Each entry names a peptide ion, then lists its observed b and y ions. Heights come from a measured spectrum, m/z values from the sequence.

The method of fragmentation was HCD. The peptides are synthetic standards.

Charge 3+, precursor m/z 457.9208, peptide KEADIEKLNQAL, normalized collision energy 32
132.102 100 y1
203.139 23 y2
258.145 11 b2
329.182 13 b3
407.719 2 b7++
444.209 76 b4
464.261 15 b8++
521.282 66 b9++
522.290 6 y9++
557.293 48 b5
585.312 20 b10++
620.830 6 b11++
622.330 5 y11++
686.336 48 b6
814.430 10 b7
927.515 6 b8
1041.557 2 b9

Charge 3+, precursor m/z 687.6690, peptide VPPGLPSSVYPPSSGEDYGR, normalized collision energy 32
175.119 6 y1
197.128 9 b2
232.140 1 y2
351.203 2 b4
395.204 19 y3
464.287 13 b5
484.209 14 y9++
510.231 4 y4
532.736 100 y10++
614.267 2 y11++
639.273 1 y5
648.372 1 b7
696.295 5 y6
735.404 17 b8
783.327 6 y7
834.472 24 b9
932.939 2 y18++
967.412 40 y9
997.535 18 b10
1064.464 28 y10
1227.528 3 y11

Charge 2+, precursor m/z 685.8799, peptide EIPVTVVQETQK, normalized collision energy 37
147.113 13 y1
243.134 15 b2
275.171 13 y2
340.187 4 b3
376.219 42 y3
505.262 28 y4
564.817 4 y10++
633.320 36 y5
732.389 64 y6
831.457 30 y7
932.505 100 y8
1031.573 21 y9
1128.626 18 y10

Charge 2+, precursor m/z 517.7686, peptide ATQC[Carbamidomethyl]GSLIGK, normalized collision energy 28
147.113 10 y1
173.092 29 b2
204.134 60 y2
301.151 4 b3
317.218 21 y3
367.697 1 y7++
430.302 6 y4
431.726 36 y8++
461.181 4 b4
482.250 21 y9++
517.334 8 y5
574.356 50 y6
605.235 1 b6
718.319 3 b7
734.387 100 y7
831.403 2 b8
862.445 48 y8
963.493 3 y9

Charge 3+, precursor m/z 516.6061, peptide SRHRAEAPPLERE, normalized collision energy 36
148.060 22 y1
244.140 12 b2
269.154 12 b4++
304.162 22 y2
304.672 6 b5++
322.174 13 y5++
369.194 48 b6++
370.701 48 y6++
381.199 12 b3
404.712 49 b7++
433.204 11 y3
453.239 10 b8++
501.765 12 b9++
546.288 15 y4
558.307 33 b10++
622.828 41 b11++
643.341 100 y5
652.839 40 y11++
740.394 51 y6
811.431 22 y7
1011.511 7 y9